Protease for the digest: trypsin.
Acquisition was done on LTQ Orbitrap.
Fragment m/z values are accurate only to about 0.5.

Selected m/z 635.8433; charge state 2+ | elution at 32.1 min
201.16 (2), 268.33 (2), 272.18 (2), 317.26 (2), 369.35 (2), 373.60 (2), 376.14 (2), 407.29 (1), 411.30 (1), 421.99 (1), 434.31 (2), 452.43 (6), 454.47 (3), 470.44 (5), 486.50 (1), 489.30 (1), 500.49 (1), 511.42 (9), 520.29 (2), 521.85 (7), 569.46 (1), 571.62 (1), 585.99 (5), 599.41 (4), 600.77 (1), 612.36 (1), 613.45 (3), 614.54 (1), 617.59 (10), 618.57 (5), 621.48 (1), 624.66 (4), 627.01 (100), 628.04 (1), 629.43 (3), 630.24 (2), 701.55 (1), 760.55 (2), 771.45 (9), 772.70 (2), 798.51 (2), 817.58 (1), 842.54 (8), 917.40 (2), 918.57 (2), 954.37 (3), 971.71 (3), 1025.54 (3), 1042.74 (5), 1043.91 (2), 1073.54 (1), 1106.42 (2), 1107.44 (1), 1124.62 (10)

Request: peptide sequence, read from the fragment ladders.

The uncharged mass of the precursor at m/z 635.8433 (2+) is 1269.672 Da.

Reading the y ions from the C-terminus, with water plus a proton (19.018) as the start:
y(n) 317.26: +298.24 = a gap that this step does not resolve
y(n) 454.47: +137.21 = H
y(n) 511.42: +56.95 = G
y(n) 624.66: +113.24 = L/I
y(n) 771.45: +146.79 = F
y(n) 842.54: +71.09 = A
y(n) 971.71: +129.17 = E
y(n) 1042.74: +71.03 = A
Difference between MH+ and the last y ion: 227.94 = a gap that may be D + L/I, or E + V, or M + P, or N + N (this step gives no order)

The b series goes from the N-terminus, and its starting value is a proton (1.007):
b(n) 760.55: +759.54 = a gap that this step does not resolve
b(n) 1124.62: +364.07 = a gap that this step does not resolve
End of the b ladder to MH+ - H2O: 128.05 = K/Q

Given the precursor mass, the b ion at 1124.62 and the y ion at 317.26 break bonds that are 170.19 apart: a gap that may be A + V, or G + L/I (this step gives no order)

So far the sequence reads <gap 227.94>AEAFLGH<gap 170.19>(K/Q), with masses in place of the unread parts. I and L are not distinguished.

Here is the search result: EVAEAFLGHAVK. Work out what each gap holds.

227.94 = EV (calculated 228.111)
170.19 = AV (calculated 170.106)
Its calculated mass is 1269.672 Da, and the precursor gives 1269.672.

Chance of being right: 0.99
Interpreted peaks: a3 (272.18), y3 (317.26), y4 (454.47), y5 (511.42), y10^2 (521.85), y6 (624.66), prec-H2O^2 (627.01), b6-H2O (629.43), b7 (760.55), y7 (771.45), y8 (842.54), y9 (971.71), y10 (1042.74), y10 13C (1043.91), b11 (1124.62)